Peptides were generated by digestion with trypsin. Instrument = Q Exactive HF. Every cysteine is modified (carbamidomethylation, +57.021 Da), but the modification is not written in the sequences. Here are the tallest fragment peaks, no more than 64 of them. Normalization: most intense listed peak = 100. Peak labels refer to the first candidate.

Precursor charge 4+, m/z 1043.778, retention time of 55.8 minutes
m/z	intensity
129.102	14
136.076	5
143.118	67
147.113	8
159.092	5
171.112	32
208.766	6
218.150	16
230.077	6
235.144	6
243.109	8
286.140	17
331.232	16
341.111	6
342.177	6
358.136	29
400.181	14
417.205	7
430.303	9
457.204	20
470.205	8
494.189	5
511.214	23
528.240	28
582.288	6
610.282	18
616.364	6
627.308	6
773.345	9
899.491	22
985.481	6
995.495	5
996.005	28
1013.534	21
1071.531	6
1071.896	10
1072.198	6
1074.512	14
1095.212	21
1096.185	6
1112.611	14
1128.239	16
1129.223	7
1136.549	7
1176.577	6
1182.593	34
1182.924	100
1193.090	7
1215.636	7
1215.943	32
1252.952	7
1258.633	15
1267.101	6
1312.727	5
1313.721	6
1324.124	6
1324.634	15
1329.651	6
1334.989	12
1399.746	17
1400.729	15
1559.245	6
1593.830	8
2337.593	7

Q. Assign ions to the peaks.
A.
ion	m/z
y1	147.113
y2	218.150
y3	331.232
y4	430.303
y6	616.364
y8	899.491
y9	1013.534
y10	1112.611
y12	1312.727
y13	1399.746
y15	1593.830
y30 3+	1071.531
y31 3+	1095.212
y32 3+	1128.239
y33 3+	1182.593
y34 3+	1215.636
b2	171.112
b3	286.140
b4	400.181
b5	528.240
b6	627.308
y1-H2O	129.102
b5-NH3	511.214
b6-NH3	610.282
b7-NH3	773.345
a2	143.118
internal DN	230.077
internal NQ	243.109
internal NQV	342.177
internal DNQ	358.136
internal VDNQ	457.204
internal PWGE	470.205
imm(Y)	136.076
imm(W)	159.092
y33 3+ isotope	1182.924
y12 isotope	1313.721

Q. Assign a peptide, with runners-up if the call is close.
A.
1. AVDNQVYVATASPARDDKASYVAWGHSTVVNPWGEVLAK (prob. 0.99)

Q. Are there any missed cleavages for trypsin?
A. Count: 2. Location: after R15 and K18.